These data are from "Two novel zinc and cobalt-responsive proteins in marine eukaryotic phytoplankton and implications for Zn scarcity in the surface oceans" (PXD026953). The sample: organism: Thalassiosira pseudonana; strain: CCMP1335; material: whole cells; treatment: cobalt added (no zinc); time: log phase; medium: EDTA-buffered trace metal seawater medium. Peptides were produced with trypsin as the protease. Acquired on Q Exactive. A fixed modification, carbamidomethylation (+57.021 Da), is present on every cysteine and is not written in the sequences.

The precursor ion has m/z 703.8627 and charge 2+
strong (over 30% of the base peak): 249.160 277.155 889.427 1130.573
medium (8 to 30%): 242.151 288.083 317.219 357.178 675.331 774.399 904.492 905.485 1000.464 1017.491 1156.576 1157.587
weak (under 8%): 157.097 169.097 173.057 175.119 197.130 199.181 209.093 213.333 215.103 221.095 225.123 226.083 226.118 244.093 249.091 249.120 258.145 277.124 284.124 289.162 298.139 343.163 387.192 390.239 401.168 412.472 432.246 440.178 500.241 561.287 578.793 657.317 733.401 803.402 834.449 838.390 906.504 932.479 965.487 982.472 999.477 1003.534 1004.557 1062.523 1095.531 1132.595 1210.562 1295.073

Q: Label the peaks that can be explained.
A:
y(3)+ 317.22
y(4)+ 432.25
y(5)+ 561.29
y(6)+ 675.33
y(7)+ 774.40
y(8)+ 889.43
y(9)+ 1017.49
y(10)+ 1130.57
b(2)+ 277.16
b(3)+ 390.24
y(6)-H2O+ 657.32
y(9)-H2O+ 999.48
y(9)-NH3+ 1000.46
y(9)-H2O++ 500.24
a(2)+ 249.16
internal DG 173.06
internal DV 215.10
internal LQ 242.15
internal QD 244.09
internal QDV 343.16
internal LQD 357.18

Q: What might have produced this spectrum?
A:
  YILQDVNEDGIK: firm, 99%

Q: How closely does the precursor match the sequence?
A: The calculated m/z comes out at 703.8617, for an error of +1.4 ppm.

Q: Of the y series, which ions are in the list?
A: y3, y4, y5, y6, y7, y8, y9 and y10.

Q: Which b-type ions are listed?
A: b2 and b3.